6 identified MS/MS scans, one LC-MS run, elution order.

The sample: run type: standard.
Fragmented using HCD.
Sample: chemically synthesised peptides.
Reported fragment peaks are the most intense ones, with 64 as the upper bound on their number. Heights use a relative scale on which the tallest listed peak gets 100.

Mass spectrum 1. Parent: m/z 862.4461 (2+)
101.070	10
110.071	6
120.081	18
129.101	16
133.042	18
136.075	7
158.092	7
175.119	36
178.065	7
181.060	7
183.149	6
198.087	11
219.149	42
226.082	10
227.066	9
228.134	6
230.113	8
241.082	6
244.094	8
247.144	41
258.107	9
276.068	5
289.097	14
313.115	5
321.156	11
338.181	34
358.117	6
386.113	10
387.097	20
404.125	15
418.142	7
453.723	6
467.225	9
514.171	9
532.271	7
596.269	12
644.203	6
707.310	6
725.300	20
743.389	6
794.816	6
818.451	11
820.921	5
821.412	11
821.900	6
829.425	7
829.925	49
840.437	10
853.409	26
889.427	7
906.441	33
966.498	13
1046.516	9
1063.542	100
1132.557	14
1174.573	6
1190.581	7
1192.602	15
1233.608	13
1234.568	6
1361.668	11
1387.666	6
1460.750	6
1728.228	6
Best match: VFVQTSRPQNTQYR (highly likely, 90%)
Modified residues: none | Neutral mass: 1722.878 Da
Peak annotations:
a2	219.149
b2	247.144
y1	175.119
y2	338.181
y7	906.441
F immonium	120.081
y9-NH3	1132.557
y2-NH3	321.156
b7	818.451
Q immonium	101.070
Y immonium	136.075
y1-NH3	158.092
y7++	453.723

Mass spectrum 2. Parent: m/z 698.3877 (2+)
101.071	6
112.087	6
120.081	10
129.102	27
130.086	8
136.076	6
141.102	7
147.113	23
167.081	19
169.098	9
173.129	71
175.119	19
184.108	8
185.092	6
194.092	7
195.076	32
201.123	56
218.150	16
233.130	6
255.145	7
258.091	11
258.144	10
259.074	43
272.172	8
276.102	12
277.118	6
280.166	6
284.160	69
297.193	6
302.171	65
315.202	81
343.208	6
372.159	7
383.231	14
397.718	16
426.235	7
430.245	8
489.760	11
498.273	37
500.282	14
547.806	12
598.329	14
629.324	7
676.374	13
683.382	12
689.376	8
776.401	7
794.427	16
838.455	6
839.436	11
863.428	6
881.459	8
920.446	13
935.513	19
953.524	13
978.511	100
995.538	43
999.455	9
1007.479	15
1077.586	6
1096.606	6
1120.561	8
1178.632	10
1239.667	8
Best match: SITVPSPQRSAPR (almost certain, 99%)
Modified residues: none | Neutral mass: 1394.761 Da
Peak annotations:
y9-NH3	978.511
a2	173.129
b3-H2O	284.160
b3	302.171
b2	201.123
y9	995.538
y9++	498.273
internal-PS-H2O	167.081
y1	175.119
y7-NH3	794.427
y7-NH3++	397.718
b4-H2O	383.231
y11++	598.329
y10++	547.806
y9-NH3++	489.760
y11-NH3	1178.632
internal-AP	169.098
y2	272.172
y8-NH3	881.459
y4	430.245
y2-NH3	255.145
internal-AP-CO	141.102
internal-PS	185.092
Q immonium	101.071
y10-NH3	1077.586
y3	343.208
R-NH3 immonium	112.087

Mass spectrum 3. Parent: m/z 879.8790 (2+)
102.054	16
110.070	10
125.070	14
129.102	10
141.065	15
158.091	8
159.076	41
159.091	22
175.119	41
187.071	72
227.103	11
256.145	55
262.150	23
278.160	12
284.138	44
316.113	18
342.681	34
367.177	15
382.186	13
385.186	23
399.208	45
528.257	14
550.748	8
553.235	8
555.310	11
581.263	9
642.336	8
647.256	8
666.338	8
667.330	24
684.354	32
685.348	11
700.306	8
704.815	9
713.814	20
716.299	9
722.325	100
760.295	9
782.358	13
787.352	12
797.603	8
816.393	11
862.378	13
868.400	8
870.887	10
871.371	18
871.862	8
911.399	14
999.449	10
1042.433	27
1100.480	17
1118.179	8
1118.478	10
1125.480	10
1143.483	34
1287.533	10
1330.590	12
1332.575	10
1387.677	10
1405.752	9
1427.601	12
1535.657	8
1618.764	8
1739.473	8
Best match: GEEPWTMEDERHSR (almost certain, 99%)
Modified residues: none | Neutral mass: 1757.743 Da
Peak annotations:
y11++	722.325
b2	187.071
internal-PW-CO	256.145
y3	399.208
internal-PW	284.138
a2	159.076
y1	175.119
y9-NH3	1143.483
y5	684.354
y8-NH3	1042.433
y5-NH3	667.330
y2	262.150
internal-PWT	385.186
W immonium	159.091
y11-NH3++	713.814
b3	316.113
prec-NH3++	871.371
E immonium	102.054
internal-PWT-H2O	367.177
y7-NH3	911.399
y3-NH3	382.186
y6-NH3	782.358
internal-EP	227.103
y4	555.310
H immonium	110.070
internal-PWTMED	760.295
y1-NH3	158.091
y5-H2O	666.338

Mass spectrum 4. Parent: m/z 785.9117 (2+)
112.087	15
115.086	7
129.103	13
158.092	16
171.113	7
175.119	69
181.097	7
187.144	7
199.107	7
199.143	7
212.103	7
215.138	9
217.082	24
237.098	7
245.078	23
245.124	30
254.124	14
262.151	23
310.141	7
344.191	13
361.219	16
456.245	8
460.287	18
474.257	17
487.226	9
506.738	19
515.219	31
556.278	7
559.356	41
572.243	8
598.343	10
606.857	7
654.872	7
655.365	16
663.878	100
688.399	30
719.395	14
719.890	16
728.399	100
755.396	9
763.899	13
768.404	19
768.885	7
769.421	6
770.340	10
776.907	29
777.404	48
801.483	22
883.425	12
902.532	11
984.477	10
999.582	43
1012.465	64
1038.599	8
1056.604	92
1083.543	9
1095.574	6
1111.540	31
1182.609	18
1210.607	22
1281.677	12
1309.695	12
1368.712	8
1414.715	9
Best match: DENRGPTLEVVVSR (almost certain, 99%)
Modified residues: none | Neutral mass: 1569.809 Da
Peak annotations:
y13++	728.399
y12++	663.878
y10	1056.604
y1	175.119
b9	1012.465
prec-NH3++	777.404
y9	999.582
y5	559.356
b4	515.219
b10	1111.540
y6	688.399
y2-NH3	245.124
prec-H2O++	776.907
a2	217.082
b2	245.078
y2	262.151
b11	1210.607
y7	801.483
b9++	506.738
a11	1182.609
y4	460.287
y12-NH3++	655.365
y1-NH3	158.092
y3	361.219
y13-NH3++	719.890
R-NH3 immonium	112.087
y13-H2O++	719.395
y3-NH3	344.191
b8	883.425
y8	902.532
y11-NH3++	598.343
b7	770.340
a9	984.477
internal-TL	215.138
a10	1083.543
a4	487.226
y10-H2O	1038.599
b5	572.243
internal-PT	199.107
y11++	606.857
internal-VV	199.143
internal-PT-H2O	181.097
internal-PT-CO	171.113
y12-H2O++	654.872
internal-TL-CO	187.144
b10++	556.278

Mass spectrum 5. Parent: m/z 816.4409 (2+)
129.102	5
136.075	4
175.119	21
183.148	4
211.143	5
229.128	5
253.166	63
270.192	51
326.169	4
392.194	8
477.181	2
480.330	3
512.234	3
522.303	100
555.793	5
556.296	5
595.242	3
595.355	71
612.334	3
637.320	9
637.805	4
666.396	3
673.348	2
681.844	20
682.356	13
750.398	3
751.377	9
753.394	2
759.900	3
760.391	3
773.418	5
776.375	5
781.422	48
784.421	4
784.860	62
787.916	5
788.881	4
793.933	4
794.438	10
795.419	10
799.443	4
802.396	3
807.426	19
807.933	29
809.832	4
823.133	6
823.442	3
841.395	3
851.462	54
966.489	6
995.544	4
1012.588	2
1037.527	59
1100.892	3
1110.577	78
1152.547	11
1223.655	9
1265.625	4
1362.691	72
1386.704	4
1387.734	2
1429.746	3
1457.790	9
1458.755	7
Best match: LRPIDADTIDIYAR (almost certain, 99%)
Modified residues: none | Neutral mass: 1630.867 Da
Peak annotations:
y4	522.303
b10	1110.577
y12	1362.691
b5	595.355
b2-NH3	253.166
y9	1037.527
y7	851.462
b2	270.192
b7	781.422
prec-NH3++	807.933
y1	175.119
y12++	681.844
prec-H2O++	807.426
y10	1152.547
y5	637.320
b11	1223.655
y13-NH3++	751.377
y3-NH3	392.194
y8	966.489
y2-NH3	229.128
b10++ isotope	556.296
internal-PI	211.143
b10++	555.793
y11	1265.625
b12	1386.704
Y immonium	136.075
b9	995.544
internal-PI-CO	183.148
internal-PID	326.169
y13++	759.900
b4	480.330
internal-PIDAD	512.234
b11++	612.334
b6	666.396

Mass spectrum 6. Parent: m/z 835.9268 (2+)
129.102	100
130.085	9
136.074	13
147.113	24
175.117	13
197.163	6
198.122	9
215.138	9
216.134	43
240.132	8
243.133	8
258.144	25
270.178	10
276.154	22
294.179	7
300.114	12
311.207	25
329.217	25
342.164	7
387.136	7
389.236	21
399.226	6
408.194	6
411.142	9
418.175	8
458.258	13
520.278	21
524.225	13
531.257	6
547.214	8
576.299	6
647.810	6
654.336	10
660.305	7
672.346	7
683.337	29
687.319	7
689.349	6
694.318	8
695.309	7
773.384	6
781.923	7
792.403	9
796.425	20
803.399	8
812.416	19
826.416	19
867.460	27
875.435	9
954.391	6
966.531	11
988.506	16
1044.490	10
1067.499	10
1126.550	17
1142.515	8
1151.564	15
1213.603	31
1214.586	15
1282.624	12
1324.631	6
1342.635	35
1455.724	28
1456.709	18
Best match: SKLESC[+57.0215]VALYMIEK (almost certain, 99%)
Modified residues: carbamidomethylation on C6 | Neutral mass: 1669.839 Da
Peak annotations:
y1-H2O	129.102
b2	216.134
y11	1342.635
y10	1213.603
y5	683.337
y12	1455.724
y7	867.460
b3	329.217
b3-H2O	311.207
y2-H2O	258.144
y1	147.113
y2	276.154
y4	520.278
y3	389.236
y6	796.425
y9	1126.550
b9	988.506
b10	1151.564
b4	458.258
Y immonium	136.074
b11	1282.624
y8	966.531
y13++	792.403
internal-LE-CO	215.138
b8	875.435
y1-NH3	130.085
b2-H2O	198.122
internal-LE	243.133
internal-SC[+57.0215]VA	418.175
b6-H2O	687.319
internal-LYM	408.194
b10++	576.299
y11-H2O	1324.631
b12-H2O++	689.349